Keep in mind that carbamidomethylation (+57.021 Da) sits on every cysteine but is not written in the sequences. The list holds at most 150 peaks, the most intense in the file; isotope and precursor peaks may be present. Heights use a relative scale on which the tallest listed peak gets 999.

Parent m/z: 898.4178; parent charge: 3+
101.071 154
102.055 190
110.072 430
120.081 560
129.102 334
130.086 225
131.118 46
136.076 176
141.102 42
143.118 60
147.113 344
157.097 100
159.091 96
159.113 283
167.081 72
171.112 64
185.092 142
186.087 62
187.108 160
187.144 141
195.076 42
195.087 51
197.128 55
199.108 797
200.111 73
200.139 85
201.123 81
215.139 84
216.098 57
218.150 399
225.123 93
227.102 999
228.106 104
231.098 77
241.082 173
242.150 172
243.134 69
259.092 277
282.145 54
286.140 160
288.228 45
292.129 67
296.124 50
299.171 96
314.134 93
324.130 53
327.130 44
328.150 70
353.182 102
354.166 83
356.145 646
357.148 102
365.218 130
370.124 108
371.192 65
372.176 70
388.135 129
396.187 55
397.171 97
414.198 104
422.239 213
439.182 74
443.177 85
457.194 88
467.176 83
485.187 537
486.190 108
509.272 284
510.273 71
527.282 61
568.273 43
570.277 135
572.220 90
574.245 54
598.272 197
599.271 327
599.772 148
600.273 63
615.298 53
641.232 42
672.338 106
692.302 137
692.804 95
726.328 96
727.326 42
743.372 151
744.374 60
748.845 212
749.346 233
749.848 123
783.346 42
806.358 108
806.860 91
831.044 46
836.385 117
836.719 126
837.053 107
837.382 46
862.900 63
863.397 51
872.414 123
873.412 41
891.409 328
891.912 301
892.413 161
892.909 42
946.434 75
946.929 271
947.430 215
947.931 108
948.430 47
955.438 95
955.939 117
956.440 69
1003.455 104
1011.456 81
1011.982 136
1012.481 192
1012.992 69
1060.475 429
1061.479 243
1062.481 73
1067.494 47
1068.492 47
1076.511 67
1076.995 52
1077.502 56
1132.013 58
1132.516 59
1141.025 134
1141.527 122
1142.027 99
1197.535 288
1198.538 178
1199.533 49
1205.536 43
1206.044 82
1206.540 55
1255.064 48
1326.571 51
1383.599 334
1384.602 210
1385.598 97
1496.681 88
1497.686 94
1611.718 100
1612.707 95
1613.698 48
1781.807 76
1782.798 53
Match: VSPEEELQGLDIGEHGMEAYSGFAK (99%)
PTMs: none | Monoisotopic mass: 2692.2327 Da | Mass error: -0.4 ppm
Peak labels: 101.071 -> Imm-Q, 102.055 -> Imm-E, 110.072 -> Imm-H, 120.081 -> Imm-F, 129.102 -> y1-H2O+, 130.086 -> y1-NH3+, 136.076 -> Imm-Y, 143.118 -> internal-GL-CO, 147.113 -> y1+, 157.097 -> internal-SP-CO, 159.113 -> a2+, 167.081 -> internal-SP-H2O, 171.112 -> internal-GL, 185.092 -> internal-SP, 186.087 -> internal-QG, 187.108 -> b2+, 195.087 -> internal-HG, 199.108 -> internal-PE-CO, 200.111 -> internal-PE-CO isotope, 200.139 -> y2-H2O+, 201.123 -> y2-NH3+, 215.139 -> internal-EL-CO, 218.150 -> y2+, 225.123 -> internal-EL-H2O, 227.102 -> internal-PE, 228.106 -> internal-PE isotope, 231.098 -> internal-EE-CO, 241.082 -> internal-EE-H2O, 242.150 -> internal-LQ, 243.134 -> internal-EL, 259.092 -> internal-EE, 286.140 -> internal-GLD, 292.129 -> internal-SGF, 296.124 -> internal-SPE-H2O, 299.171 -> internal-LQG, 314.134 -> internal-SPE, 324.130 -> internal-GEH, 353.182 -> internal-ELQ-H2O, 354.166 -> internal-EEL-H2O, 356.145 -> internal-PEE, 357.148 -> internal-PEE isotope, 365.218 -> y3+, 370.124 -> internal-EEE-H2O, 371.192 -> internal-ELQ, 372.176 -> internal-EEL, 388.135 -> internal-EEE, 414.198 -> internal-QGLD, 422.239 -> y4+, 443.177 -> internal-SPEE, 485.187 -> internal-PEEE, 486.190 -> internal-PEEE isotope, 509.272 -> y5+, 510.273 -> y5+ isotope, 598.272 -> internal-PEEEL, 599.271 -> y11++, 599.772 -> y11++ isotope, 600.273 -> y11++ 2nd isotope, 672.338 -> y6+, 692.302 -> y13++, 692.804 -> y13++ isotope, 726.328 -> internal-PEEELQ, 727.326 -> internal-PEEELQ isotope, 743.372 -> y7+, 744.374 -> y7+ isotope, 748.845 -> y14++, 749.346 -> y14++ isotope, 749.848 -> y14++ 2nd isotope, 806.358 -> y15++, 806.860 -> y15++ isotope, 836.385 -> y23+++, 836.719 -> y23+++ isotope, 837.053 -> y23+++ 2nd isotope, 837.382 -> y23+++ 3rd isotope, 862.900 -> y16++, 863.397 -> y16++ isotope, 872.414 -> y8+, 873.412 -> y8+ isotope, 891.409 -> y17++, 891.912 -> y17++ isotope, 892.413 -> y17++ 2nd isotope, 892.909 -> y17++ 3rd isotope, 946.434 -> y18-H2O++, 946.929 -> y18-NH3++, 947.430 -> y18-NH3++ isotope, 947.931 -> y18-NH3++ 2nd isotope, 948.430 -> y18-NH3++ 3rd isotope, 955.438 -> y18++, 955.939 -> y18++ isotope, 956.440 -> y18++ 2nd isotope, 1003.455 -> y9+, 1011.456 -> b19++, 1011.982 -> y19++, 1012.481 -> y19++ isotope, 1012.992 -> y19++ 2nd isotope, 1060.475 -> y10+, 1061.479 -> y10+ isotope, 1062.481 -> y10+ 2nd isotope, 1067.494 -> y20-H2O++, 1076.511 -> y20++, 1132.013 -> y21-H2O++, 1132.516 -> y21-H2O++ isotope, 1141.025 -> y21++, 1141.527 -> y21++ isotope, 1142.027 -> y21++ 2nd isotope, 1197.535 -> y11+, 1198.538 -> y11+ isotope, 1199.533 -> y11+ 2nd isotope, 1205.536 -> y22++, 1206.044 -> y22++ isotope, 1206.540 -> y22++ 2nd isotope, 1326.571 -> y12+, 1383.599 -> y13+, 1384.602 -> y13+ isotope, 1385.598 -> y13+ 2nd isotope, 1496.681 -> y14+, 1497.686 -> y14+ isotope, 1611.718 -> y15+, 1781.807 -> y17+, 1782.798 -> y17+ isotope

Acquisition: The sample was taken from Synechococcus elongatus PCC 7942 = FACHB-805. Sample details: strain: PCC 7942; material: isolated thylakoid membranes; genotype: wild type; medium: BG11; treatment: growth light (40 µmol photons m-2 s-1); time: 14 days. enzyme=trypsin. Instrument of acquisition: Q Exactive.